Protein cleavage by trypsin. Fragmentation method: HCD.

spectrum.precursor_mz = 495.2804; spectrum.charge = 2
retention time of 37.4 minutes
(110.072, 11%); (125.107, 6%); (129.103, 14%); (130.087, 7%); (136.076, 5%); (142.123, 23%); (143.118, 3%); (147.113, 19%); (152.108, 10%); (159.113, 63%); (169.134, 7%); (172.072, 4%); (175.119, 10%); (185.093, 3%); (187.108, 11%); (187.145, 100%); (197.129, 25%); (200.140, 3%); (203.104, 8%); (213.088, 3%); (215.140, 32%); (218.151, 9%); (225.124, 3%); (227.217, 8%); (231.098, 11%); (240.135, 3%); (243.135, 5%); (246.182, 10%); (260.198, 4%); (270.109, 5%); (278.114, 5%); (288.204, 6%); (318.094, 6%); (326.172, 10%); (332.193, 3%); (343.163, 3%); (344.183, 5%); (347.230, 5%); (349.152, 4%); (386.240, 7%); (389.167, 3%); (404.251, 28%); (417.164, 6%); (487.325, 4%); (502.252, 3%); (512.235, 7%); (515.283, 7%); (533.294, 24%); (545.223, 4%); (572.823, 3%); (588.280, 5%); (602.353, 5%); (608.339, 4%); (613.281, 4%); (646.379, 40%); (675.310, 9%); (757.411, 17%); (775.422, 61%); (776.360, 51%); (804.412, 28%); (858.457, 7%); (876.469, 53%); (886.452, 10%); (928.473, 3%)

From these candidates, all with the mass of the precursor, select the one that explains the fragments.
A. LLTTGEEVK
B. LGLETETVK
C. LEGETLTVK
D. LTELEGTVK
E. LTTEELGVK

Candidate D. The counts of b and y ions that match are 3 for A, 4 for B, 5 for C, 10 for D and 5 for E.

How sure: 99%
Peak labels:
147.11  y1 +K
246.18  y2 +V
347.23  y3 +T
404.25  y4 +G
533.29  y5 +E
646.38  y6 +L
775.42  y7 +E
876.47  y8 +T
215.14  b2 +LT
344.18  b3 +E
129.10  y1-H2O
130.09  y1-NH3
386.24  y4-H2O
515.28  y5-H2O
757.41  y7-H2O
858.46  y8-H2O
197.13  b2-H2O
326.17  b3-H2O
187.15  a2
203.10  internal TE-CO
213.09  internal TE-H2O
225.12  internal EL-H2O
231.10  internal TE
243.14  internal EL